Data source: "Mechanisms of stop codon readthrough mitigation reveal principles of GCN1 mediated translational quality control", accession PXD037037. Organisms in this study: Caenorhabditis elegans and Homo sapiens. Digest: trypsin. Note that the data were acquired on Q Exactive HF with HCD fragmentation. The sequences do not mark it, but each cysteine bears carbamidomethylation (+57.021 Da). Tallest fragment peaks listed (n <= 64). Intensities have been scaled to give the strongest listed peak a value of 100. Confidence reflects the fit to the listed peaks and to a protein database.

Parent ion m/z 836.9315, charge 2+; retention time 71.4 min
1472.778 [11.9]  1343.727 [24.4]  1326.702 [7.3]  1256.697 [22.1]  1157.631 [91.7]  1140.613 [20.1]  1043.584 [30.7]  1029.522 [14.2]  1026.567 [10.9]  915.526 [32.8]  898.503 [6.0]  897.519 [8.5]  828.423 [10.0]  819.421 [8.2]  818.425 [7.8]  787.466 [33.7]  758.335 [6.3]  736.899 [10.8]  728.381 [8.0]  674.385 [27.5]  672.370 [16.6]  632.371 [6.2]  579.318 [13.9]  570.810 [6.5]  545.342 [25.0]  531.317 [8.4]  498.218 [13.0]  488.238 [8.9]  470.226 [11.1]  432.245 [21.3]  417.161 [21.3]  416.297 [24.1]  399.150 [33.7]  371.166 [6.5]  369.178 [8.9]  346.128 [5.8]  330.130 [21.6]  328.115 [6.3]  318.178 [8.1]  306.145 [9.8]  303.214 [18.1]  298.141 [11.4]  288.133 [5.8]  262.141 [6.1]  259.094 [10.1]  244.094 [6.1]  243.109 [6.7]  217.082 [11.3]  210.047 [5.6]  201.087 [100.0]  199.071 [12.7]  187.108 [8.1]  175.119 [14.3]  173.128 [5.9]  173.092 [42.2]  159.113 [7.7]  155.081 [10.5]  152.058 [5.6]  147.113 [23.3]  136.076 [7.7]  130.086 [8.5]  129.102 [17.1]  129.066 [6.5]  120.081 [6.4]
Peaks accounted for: 201.087 = b2, 1157.631 = y9, 173.092 = a2, 399.150 = b4-H2O, 787.466 = y6, 915.526 = y7, 1043.584 = y8, 674.385 = y5, 545.342 = y4, 1343.727 = y11, 416.297 = y3, 147.113 = y1, 1256.697 = y10, 330.130 = b3, 417.161 = b4, 1140.613 = y9-NH3, 303.214 = y2, 129.102 = y1-H2O, 672.370 = y11++, 579.318 = y9++, 498.218 = b5-H2O, 199.071 = ES-H2O internal, 1472.778 = y12, 217.082 = ES internal, 1026.567 = y8-NH3, 736.899 = y12++, 259.094 = EE internal, 828.423 = p-NH3++, 130.086 = y1-NH3, 897.519 = y7-H2O, 187.108 = SV internal, 728.381 = y12-NH3++, 159.113 = SV-CO internal, 1326.702 = y11-NH3, 243.109 = NQ internal, 570.810 = y9-NH3++, 371.166 = NQQ internal, 328.115 = EES-H2O internal, 758.335 = b7, 898.503 = y7-NH3, 346.128 = EES internal
Putative peptide: AEESVNQQLEELRK, 0.99
Precursor error: +3.4 ppm
Backbone bonds with an ion: 12 of 13
Protein: Myosin-11 (nmy-1, Q20641)
Species: Caenorhabditis elegans
Measured neutral mass: 1671.848 Da